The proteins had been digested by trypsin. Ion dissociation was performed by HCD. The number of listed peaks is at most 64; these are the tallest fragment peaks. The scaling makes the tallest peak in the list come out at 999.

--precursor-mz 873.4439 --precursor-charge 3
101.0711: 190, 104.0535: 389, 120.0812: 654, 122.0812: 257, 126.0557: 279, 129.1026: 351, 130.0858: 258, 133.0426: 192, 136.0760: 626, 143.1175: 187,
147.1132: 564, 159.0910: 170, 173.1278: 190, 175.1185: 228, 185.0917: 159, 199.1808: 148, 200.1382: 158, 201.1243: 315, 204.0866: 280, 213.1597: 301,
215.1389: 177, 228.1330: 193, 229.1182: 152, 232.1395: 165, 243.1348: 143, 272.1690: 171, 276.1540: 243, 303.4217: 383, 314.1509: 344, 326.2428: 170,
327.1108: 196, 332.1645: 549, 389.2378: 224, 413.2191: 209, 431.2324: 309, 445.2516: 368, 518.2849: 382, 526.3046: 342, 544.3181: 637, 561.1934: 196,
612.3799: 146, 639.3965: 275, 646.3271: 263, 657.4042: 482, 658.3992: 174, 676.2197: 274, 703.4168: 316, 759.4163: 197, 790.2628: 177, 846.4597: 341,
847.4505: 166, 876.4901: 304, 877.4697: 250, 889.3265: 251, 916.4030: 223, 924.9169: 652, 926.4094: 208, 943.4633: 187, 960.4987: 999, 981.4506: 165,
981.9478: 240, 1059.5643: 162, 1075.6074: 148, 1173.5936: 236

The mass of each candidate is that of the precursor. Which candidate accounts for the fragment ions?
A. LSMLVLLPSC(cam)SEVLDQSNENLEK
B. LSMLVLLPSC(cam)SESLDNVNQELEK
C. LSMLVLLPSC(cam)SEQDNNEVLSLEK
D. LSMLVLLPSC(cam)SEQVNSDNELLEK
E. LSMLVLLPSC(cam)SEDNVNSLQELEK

Answer E: LSMLVLLPSC(cam)SEDNVNSLQELEK. A count of matched b and y ions gives 10 for A, 11 for B, 10 for C, 10 for D and 16 for E.

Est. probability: 99%
Peaks accounted for:
147.1132,y1
276.1540,y2
389.2378,y3
518.2849,y4
759.4163,y6
846.4597,y7
960.4987,y8
1059.5643,y9
1173.5936,y10
924.9169,y16++
981.4506,y17++
201.1243,b2
332.1645,b3
445.2516,b4
544.3181,b5
657.4042,b6
129.1026,y1-H2O
130.0858,y1-NH3
943.4633,y8-NH3
916.4030,y16-NH3++
314.1509,b3-H2O
526.3046,b5-H2O
639.3965,b6-H2O
173.1278,a2
185.0917,int(PS)
213.1597,int(LV)
215.1389,int(EL-CO)
243.1348,int(EL)
326.2428,int(LVL)
431.2324,int(SMLV)
561.1934,int(PSC(cam)SE)
676.2197,int(PSC(cam)SED)
101.0711,imm. Q
104.0535,imm. M
133.0426,imm. C(cam)
981.9478,y17++ M+1